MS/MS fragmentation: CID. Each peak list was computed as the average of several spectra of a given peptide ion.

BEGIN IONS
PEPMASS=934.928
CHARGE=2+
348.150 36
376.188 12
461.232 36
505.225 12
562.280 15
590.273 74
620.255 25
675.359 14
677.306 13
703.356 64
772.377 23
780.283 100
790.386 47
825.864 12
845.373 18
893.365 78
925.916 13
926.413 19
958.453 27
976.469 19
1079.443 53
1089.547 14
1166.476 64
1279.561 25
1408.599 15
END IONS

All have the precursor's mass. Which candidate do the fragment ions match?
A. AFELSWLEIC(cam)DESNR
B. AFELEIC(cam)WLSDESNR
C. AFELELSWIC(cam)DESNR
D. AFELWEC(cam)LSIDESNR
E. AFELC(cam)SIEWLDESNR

AFELELSWIC(cam)DESNR, choice C.

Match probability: 99%
Peak annotations: {"b3": 348.150, "y3": 376.188, "b4": 461.232, "y4": 505.225, "a5": 562.280, "b5": 590.273, "y5": 620.255, "a6": 675.359, "b6": 703.356, "b7-H2O": 772.377, "y6": 780.283, "b7": 790.386, "y13++": 825.864, "y7": 893.365, "parent-H2O++": 925.916, "parent-H2O++ isotope": 926.413, "b8-H2O": 958.453, "b8": 976.469, "y8": 1079.443, "b9": 1089.547, "y9": 1166.476, "y10": 1279.561, "y11": 1408.599}